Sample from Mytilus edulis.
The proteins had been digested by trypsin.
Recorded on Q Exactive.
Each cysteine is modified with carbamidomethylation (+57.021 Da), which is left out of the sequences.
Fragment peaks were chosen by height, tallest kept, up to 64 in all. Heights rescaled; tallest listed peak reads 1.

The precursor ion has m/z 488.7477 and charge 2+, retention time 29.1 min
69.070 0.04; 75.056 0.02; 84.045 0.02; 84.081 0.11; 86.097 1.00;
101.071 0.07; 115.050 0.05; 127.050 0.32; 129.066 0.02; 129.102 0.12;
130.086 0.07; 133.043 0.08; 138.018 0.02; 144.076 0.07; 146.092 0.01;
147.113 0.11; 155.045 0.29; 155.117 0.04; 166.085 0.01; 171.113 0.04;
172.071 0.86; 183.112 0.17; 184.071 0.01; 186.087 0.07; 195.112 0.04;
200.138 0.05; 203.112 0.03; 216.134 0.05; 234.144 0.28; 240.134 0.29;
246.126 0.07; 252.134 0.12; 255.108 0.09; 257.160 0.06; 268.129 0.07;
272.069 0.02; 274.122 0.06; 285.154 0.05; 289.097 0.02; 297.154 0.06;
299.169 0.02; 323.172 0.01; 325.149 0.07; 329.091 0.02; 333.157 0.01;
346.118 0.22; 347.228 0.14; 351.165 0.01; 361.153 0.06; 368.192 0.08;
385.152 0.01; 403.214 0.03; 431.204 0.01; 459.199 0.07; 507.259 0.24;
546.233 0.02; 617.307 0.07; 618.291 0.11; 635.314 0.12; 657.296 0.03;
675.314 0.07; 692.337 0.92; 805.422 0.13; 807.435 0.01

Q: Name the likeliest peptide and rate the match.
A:
1. GNIGQCLSK (0.99)

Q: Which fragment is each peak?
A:
L/I immonium: 86.097
y(6): 692.337
b(2): 172.071
b(2)-NH3: 155.045
y(2): 234.144
y(4): 507.259
internal GQC: 346.118
y(3): 347.228
y(7): 805.422
y(1)-H2O: 129.102
y(5): 635.314
y(5)-NH3: 618.291
y(1): 147.113
K-NH3 immonium: 84.081
C(cam) immonium: 133.043
y(6)-NH3: 675.314
b(4)-NH3: 325.149
internal GQ: 186.087
y(1)-NH3: 130.086
y(5)-H2O: 617.307
internal CL-CO: 246.126
b(3)-NH3: 268.129
Q immonium: 101.071
a(2): 144.076
internal IGQC: 459.199
internal CL: 274.122
internal CLS: 361.153
a(3): 257.160
y(2)-H2O: 216.134
b(3): 285.154
internal IG: 171.113
y(7)++: 403.214
internal IGQ: 299.169
Q-NH3 immonium: 84.045
internal QC: 289.097

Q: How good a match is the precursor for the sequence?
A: A theoretical m/z of 488.7477 puts the error at +0.1 ppm.

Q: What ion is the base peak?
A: At m/z 86.097: L/I immonium, corresponding to the immonium ion of leucine or isoleucine.